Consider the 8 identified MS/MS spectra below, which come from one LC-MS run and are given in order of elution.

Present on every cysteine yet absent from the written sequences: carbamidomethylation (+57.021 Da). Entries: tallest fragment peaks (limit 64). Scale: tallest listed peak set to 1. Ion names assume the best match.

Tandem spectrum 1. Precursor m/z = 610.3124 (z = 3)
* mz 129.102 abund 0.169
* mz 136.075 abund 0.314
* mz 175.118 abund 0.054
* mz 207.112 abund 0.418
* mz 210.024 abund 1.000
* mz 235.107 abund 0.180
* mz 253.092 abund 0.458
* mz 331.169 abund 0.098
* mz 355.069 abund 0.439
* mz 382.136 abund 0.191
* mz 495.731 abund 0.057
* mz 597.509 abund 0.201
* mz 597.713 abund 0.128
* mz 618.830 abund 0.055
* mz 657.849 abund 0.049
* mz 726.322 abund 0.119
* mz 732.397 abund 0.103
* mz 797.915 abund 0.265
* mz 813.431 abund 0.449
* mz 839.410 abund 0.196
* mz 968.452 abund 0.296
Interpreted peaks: 175.118 y1, 813.431 y6, 618.830 y10++, 732.397 y12++, 797.915 y13++, 235.107 b2, 207.112 a2, 136.075 Imm-Y
Best candidate: AYMNIASHKPQIHYR (prob. 0.90)
Explained intensity: 35%
Cleavages seen: 5 of 14

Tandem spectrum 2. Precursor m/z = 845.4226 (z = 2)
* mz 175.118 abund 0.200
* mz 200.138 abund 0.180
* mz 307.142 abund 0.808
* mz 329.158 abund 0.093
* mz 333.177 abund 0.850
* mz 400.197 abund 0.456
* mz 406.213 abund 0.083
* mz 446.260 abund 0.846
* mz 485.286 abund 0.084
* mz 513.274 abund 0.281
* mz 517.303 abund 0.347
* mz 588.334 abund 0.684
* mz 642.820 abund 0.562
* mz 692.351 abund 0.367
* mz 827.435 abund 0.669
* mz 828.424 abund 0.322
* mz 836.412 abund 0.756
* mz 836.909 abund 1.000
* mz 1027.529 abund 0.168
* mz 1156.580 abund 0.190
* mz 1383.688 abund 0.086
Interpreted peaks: 307.142 y2, 406.213 y3, 1027.529 b8, 1156.580 b9, 642.820 b10++, 1383.688 b11, 692.351 b11++, 200.138 a2, 836.412 p-H2O++, 836.909 p-NH3++
Best candidate: NITYRELHEQVCK (prob. 0.90)
Explained intensity: 46%
Cleavages seen: 4 of 12

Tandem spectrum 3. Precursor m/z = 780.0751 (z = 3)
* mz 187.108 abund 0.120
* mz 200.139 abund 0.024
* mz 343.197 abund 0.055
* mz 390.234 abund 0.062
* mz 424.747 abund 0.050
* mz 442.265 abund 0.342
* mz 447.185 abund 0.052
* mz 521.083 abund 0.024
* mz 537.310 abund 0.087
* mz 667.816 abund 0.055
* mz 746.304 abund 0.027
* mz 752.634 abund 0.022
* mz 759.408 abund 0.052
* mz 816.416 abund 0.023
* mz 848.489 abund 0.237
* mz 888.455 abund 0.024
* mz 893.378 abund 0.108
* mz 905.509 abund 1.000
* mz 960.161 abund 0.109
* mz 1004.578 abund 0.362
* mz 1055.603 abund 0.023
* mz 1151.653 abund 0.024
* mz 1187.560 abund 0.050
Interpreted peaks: 390.234 y4, 537.310 y5, 848.489 y8, 424.747 y8++, 905.509 y9, 1004.578 y10, 1151.653 y11, 343.197 b3, 442.265 b4, 759.408 b7, 888.455 b8, 1187.560 b11, 667.816 b12++, 187.108 a2, 447.185 internal PGYE
Best candidate: DVKVPGYEQGNFVGPTLFSGVK (prob. 0.90)
Explained intensity: 88%
Cleavages seen: 10 of 21

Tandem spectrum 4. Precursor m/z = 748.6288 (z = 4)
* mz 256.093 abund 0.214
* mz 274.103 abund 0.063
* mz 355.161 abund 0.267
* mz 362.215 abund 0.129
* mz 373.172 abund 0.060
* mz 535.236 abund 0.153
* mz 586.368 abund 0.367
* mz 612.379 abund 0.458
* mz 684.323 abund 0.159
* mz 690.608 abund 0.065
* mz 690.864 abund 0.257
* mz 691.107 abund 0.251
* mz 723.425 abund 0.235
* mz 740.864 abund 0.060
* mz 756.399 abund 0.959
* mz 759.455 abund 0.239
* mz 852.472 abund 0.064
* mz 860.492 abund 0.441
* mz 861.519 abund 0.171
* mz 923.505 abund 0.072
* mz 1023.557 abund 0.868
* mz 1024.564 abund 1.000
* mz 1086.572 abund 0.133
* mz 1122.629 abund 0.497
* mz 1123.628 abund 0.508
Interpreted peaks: 586.368 y6, 723.425 y7, 362.215 y7++, 852.472 y8, 923.505 y9, 1086.572 y10, 756.399 y15++, 1122.629 y22++, 690.608 y26++++, 535.236 b9++, 684.323 b12++, 740.864 b13++
Best candidate: MTHCFALAHLQGIPGSLAYAEHGVAALR (prob. 0.90)
Explained intensity: 38%
Cleavages seen: 10 of 27
Probable second peptide in the scan: GESVVYTFPLGIGR, 2+, precursor 747.90. Ions: 274.103 b3, 373.172 b4, 759.455 y7, 1023.557 y9

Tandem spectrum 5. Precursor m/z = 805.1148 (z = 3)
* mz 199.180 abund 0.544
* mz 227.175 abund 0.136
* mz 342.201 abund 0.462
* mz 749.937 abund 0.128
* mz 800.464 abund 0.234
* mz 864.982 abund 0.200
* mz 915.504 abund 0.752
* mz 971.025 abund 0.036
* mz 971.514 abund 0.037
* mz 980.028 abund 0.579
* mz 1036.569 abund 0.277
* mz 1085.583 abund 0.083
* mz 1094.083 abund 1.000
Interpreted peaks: 749.937 y13++, 800.464 y14++, 864.982 y15++, 915.504 y16++, 980.028 y17++, 1036.569 y18++, 1094.083 y19++, 227.175 b2, 342.201 b3, 971.025 y17-H2O++, 971.514 y17-NH3++, 199.180 a2
Best candidate: LIDLETETGLTVAEIKEINRR (prob. 0.90)
Explained intensity: 98%
Cleavages seen: 7 of 20

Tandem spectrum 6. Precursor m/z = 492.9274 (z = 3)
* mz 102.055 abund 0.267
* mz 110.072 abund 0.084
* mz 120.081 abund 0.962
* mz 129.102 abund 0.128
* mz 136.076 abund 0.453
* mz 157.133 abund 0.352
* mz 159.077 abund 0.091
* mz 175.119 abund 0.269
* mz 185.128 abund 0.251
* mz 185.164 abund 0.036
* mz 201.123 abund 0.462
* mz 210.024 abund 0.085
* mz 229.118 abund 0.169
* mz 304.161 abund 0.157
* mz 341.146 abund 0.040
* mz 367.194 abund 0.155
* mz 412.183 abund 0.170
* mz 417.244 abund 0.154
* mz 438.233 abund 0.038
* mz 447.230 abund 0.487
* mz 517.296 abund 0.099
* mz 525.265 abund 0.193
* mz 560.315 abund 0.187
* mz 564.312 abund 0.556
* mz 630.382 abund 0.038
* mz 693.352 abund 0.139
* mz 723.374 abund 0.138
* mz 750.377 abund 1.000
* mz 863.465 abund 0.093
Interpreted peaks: 175.119 y1, 304.161 y2, 417.244 y3, 564.312 y4, 693.352 y5, 750.377 y6, 863.465 y7, 367.194 b4-H2O, 438.233 b5-H2O, 525.265 b6-H2O, 102.055 a1, 157.133 internal AL-CO, 159.077 internal AS, 185.128 internal AL, 120.081 Imm-F
Best candidate: EAALASALGEFIER (prob. 0.99)
Explained intensity: 64%
Cleavages seen: 7 of 13

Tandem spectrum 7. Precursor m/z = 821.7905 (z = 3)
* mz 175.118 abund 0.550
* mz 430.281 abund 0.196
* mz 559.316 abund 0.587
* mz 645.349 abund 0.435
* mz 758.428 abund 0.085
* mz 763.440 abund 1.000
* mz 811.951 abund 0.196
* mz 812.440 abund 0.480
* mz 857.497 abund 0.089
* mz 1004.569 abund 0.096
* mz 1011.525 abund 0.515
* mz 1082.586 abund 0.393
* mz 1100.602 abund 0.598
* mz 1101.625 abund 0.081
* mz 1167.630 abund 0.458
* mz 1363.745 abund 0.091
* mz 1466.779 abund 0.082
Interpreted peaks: 175.118 y1, 645.349 y5, 758.428 y6, 857.497 y7, 1004.569 y8, 1167.630 y9, 1363.745 y11, 1100.602 b9, 1082.586 b9-H2O
Best candidate: TPYRIDILQPVYFVLPNMKR (prob. 0.90)
Explained intensity: 47%
Cleavages seen: 7 of 19

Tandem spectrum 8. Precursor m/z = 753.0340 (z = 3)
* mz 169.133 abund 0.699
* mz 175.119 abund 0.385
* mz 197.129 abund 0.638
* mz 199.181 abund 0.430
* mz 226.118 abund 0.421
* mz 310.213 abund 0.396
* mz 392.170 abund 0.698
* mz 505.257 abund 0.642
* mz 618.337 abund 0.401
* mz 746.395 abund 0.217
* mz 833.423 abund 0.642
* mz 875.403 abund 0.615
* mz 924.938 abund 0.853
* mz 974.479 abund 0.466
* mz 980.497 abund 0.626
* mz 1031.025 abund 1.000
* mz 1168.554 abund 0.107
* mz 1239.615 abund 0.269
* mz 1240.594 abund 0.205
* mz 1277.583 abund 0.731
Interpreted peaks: 175.119 y1, 392.170 y3, 505.257 y4, 618.337 y5, 746.395 y6, 833.423 y7, 980.497 y8, 1277.583 b11, 924.938 b16-NH3++, 169.133 internal VP-CO, 197.129 internal VP
Best candidate: MDVPREYVESAFSQLLGCR (prob. 0.90)
Explained intensity: 63%
Cleavages seen: 7 of 18

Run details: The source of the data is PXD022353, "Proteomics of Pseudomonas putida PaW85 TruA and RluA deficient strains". The specimen is from Pseudomonas putida KT2440. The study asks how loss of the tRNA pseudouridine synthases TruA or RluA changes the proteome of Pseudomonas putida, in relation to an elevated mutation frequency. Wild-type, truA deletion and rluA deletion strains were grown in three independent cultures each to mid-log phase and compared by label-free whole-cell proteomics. Sample details: strain: PaW85 (KT2440 isogenic); material: whole cells; genotype: rluA deletion; medium: M9 glucose + casamino acids; time: mid-log phase. The digest was prepared with trypsin. The measurements were made on LTQ Orbitrap XL.